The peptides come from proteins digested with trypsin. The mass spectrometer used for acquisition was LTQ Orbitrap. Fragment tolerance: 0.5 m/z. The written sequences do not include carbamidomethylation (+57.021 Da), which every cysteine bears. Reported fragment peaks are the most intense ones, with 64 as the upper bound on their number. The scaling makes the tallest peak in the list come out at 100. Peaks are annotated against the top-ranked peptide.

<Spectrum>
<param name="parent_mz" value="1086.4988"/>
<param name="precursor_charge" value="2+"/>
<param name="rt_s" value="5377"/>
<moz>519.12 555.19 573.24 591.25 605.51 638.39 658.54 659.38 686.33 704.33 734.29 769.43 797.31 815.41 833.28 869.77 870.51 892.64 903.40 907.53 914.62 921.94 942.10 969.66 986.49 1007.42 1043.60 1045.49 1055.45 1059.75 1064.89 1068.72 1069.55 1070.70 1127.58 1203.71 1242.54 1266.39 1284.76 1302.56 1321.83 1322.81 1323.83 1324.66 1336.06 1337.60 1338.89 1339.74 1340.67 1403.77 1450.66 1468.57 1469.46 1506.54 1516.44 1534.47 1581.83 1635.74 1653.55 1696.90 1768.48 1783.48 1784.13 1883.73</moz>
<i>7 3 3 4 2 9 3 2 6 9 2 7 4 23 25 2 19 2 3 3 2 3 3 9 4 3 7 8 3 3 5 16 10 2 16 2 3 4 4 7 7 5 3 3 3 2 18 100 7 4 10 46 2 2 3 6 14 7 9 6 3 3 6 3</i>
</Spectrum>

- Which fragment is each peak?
  638.39 is y5; 769.43 is y6 +M; 870.51 is y7 +T; 969.66 is y8 +V; 1127.58 is y10 +GT; 1242.54 is y11 +D; 1339.74 is y12 +P; 1468.57 is y13 +E; 1581.83 is y14 +I; 1696.90 is y15 +D; 892.64 is y16²⁺ +S; 942.10 is y17²⁺ +V; 591.25 is b6; 704.33 is b7 +I; 833.28 is b8 +E; 1045.49 is b10 +PD; 1203.71 is b12 +GT; 1302.56 is b13 +V; 1403.77 is b14 +T; 1450.66 is y13-H2O; 573.24 is b6-H2O; 686.33 is b7-H2O; 815.41 is b8-H2O; 1284.76 is b13-H2O; 1340.67 is y12 iso1; 1469.46 is y13 iso1

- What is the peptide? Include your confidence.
  TGMVSDIEPDGTVTMLDDNR(+6) [99%]

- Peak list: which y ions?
  y5, y6, y7, y8, y10, y11, y12, y13, y14, y15, y16 and y17.

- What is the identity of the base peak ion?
  The peak at m/z 1339.74 is the ion y12, which here means the last 12 residues (PDGTVTMLDDNR), charge 1+.

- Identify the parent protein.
  Ubiquitin-activating enzyme E1 1 (UBA1, P22515), residues 183 to 202.

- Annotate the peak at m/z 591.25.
  The signal at m/z 591.25 is annotated b6: the first 6 residues (TGMVSD), charge 1+.